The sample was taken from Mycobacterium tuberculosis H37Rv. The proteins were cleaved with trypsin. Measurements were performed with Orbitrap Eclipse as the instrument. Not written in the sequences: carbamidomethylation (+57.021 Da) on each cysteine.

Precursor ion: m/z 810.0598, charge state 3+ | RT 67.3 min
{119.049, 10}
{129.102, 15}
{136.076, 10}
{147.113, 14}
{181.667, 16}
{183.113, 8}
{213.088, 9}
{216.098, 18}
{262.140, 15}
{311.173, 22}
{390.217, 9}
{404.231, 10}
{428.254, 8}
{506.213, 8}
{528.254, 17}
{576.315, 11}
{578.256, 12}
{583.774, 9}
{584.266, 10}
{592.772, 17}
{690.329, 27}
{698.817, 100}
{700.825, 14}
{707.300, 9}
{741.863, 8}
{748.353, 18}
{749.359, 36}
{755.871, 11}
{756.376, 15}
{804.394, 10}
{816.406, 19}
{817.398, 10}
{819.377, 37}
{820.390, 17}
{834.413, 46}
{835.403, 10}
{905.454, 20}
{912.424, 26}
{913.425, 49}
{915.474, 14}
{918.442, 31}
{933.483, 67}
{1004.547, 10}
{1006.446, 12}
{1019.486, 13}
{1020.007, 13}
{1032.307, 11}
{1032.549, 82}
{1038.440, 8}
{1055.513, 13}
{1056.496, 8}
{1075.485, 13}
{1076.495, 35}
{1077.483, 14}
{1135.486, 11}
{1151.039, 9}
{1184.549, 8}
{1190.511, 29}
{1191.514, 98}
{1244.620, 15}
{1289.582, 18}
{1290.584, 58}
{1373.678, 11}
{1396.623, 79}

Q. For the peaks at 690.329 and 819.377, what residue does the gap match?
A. Measured gap 129.048 versus residue mass 129.043: a match to glutamate (E).

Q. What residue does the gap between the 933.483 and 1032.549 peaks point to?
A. A difference of 99.066 is observed; it matches valine (V), residue mass 99.068.

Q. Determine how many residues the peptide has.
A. Number of residues: 24.

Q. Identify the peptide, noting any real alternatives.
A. KGFAATGGGSVVPDEHVEALDEDK (very strong, 99%)

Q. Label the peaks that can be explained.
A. 129.10 (y1-H2O) | 147.11 (y1) | 213.09 (PD internal) | 216.10 (TGG internal) | 262.14 (y2) | 404.23 (b4) | 506.21 (y4) | 528.25 (y9²⁺) | 576.32 (b6) | 578.26 (PDEHV internal) | 583.77 (y10-H2O²⁺) | 584.27 (y10-NH3²⁺) | 592.77 (y10²⁺) | 690.33 (y6) | 698.82 (y12²⁺) | 707.30 (PDEHVE internal) | 748.35 (y13²⁺) | 755.87 (b16²⁺) | 756.38 (b16²⁺ 13C) | 804.39 (precursor-NH3³⁺) | 816.41 (b10-H2O) | 817.40 (b10-NH3) | 819.38 (y7) | 834.41 (b10) | 905.45 (b19²⁺) | 915.47 (b11-H2O) | 918.44 (y8) | 933.48 (b11) | 1019.49 (b21²⁺) | 1032.55 (b12) | 1055.51 (y9) | 1184.55 (y10) | 1244.62 (b14) | 1373.68 (b15) | 1396.62 (y12)
Probably co-isolated: ISQVDYYSSNAGWK, charge 2, m/z 809.38; its peaks: 390.22 (y3) | 428.25 (b4) | 749.36 (y7) | 912.42 (y8) | 1075.49 (y9) | 1190.51 (y10) | 1289.58 (y11)